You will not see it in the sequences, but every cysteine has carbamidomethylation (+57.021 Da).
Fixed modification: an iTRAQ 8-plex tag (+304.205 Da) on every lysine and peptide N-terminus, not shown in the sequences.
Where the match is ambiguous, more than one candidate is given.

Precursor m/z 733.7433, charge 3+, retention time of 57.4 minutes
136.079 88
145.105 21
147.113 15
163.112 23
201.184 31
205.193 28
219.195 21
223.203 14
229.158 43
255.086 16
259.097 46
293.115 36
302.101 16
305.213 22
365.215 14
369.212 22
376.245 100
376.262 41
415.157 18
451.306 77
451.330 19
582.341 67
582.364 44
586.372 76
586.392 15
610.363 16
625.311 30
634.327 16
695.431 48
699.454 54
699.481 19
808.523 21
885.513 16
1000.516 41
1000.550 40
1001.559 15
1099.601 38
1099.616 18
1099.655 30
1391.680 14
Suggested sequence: APLIADDVYEIIMK
Confidence: very strong
Alternatives: n/a
Modifications: only the fixed ones; Molecular formula: C87[13C]14H167N21[15N]2O28S; Precursor error: -18.2 ppm; Explained intensity: 35%; Bonds covered: 10 of 13
Fragment matches:
b1 376.245
y1 451.306
y3 695.431
y2 582.364
b7 1000.550
internal-PLIADD 625.311
tag ion 305.213
y4 808.523
b4 699.481
b8 1099.616
b6 885.513
b3 586.392
b7 isotope 1001.559

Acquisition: Sample organism: Arachis hypogaea. Experimental condition: run type: fraction series; material: shell; extract: high-pH reversed-phase peptide fraction; itraq channels: mixed treatment conditions. The proteins had been digested by trypsin. Spectra were acquired on TripleTOF 5600.